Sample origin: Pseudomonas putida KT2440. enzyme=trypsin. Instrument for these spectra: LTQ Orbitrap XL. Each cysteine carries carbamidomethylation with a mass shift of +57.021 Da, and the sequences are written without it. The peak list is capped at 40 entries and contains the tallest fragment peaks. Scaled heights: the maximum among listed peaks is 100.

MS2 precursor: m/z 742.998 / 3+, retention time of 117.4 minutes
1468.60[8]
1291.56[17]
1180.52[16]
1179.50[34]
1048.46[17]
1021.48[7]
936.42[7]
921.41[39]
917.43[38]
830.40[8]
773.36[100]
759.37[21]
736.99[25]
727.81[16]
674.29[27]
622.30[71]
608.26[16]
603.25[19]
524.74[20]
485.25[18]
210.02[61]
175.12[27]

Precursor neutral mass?
M = (m/z − 1.00728) × 3 = 2225.972 Da.

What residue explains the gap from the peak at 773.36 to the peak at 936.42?
Difference 163.06, in line with tyrosine (Y) (residue mass 163.06).

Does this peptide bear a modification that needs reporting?
The answer is no.

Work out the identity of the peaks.
175.12 y1 +R; 485.25 y3 +YF; 622.30 y4 +H; 759.37 y5 +H; 830.40 y6 +A; 917.43 y7 +S; 1048.46 y8 +M; 524.74 y8^2+; 1291.56 y11 +GGE; 727.81 y12^2+ +Y; 603.25 b5; 674.29 b6 +A; 773.36 b7 +V; 936.42 b8 +Y; 1179.50 b11 +GGE; 1468.60 b14 +MSA; 736.99 parent-H2O^3+

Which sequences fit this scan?
MRAEDAVYGGEMSAHHYFR
Match probability: 0.99

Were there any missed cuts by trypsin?
It contains 1, located after R2.

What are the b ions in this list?
b5, b6, b7, b8, b11 and b14.

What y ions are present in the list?
y1, y3, y4, y5, y6, y7, y8, y11 and y12.

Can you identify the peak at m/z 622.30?
Ion y4 is the peak at m/z 622.30: the last 4 residues (HYFR), charge 1+.